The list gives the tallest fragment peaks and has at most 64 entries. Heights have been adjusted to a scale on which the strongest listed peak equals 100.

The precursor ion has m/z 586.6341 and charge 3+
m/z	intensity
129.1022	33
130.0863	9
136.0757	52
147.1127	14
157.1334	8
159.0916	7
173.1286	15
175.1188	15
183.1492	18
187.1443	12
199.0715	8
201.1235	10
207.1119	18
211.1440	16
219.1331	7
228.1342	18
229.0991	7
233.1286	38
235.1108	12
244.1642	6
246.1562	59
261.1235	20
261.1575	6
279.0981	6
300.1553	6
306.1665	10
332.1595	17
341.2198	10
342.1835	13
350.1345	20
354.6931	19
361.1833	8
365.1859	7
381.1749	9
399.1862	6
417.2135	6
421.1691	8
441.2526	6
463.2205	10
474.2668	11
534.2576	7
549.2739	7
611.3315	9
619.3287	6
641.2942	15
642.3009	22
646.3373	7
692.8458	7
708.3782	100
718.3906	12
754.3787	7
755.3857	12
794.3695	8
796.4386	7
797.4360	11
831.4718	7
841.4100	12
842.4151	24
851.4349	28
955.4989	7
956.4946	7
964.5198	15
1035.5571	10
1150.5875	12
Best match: LPYAYDALE[Methyl]PHIDAR [90%]
Mods: methylation on E9 | Molecular formula: C81H120N20O24 | Matched intensity: 56% | Backbone bonds with an ion: 12 of 14 | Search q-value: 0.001 | Residues the ladder does not order: L1-P2, A4-Y5
Annotation:
- 708.3782: y6
- 246.1562: y2
- 136.0757: immonium Y
- 233.1286: int. PY-CO
- 851.4349: y7
- 261.1235: int. PY
- 350.1345: int. AYD
- 354.6931: y6++
- 183.1492: a2
- 332.1595: int. PYA
- 211.1440: b2
- 175.1188: y1
- 964.5198: y8
- 1150.5875: y10
- 474.2668: y4
- 1035.5571: y9
- 306.1665: y5++
- 463.2205: int. YDAL
- 611.3315: y5
- 421.1691: int. AYDA
- 794.3695: b7
- 361.1833: y3
- 692.8458: y12++
- 279.0981: int. YD
- 300.1553: int. DAL
- 417.2135: y7-H2O++

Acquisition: This sample is of Maribacter sp. MAR_2009_72 origin. Recorded for this sample: strain: MAR_2009_72 (DSM 29384); material: cells; medium: HaHa_100V with 0.3 g/L casamino acids; treatment: galactose; dose: 2 g/L; time: harvest at OD600 0.25. Digested with trypsin. Setup: Q Exactive HF, HCD.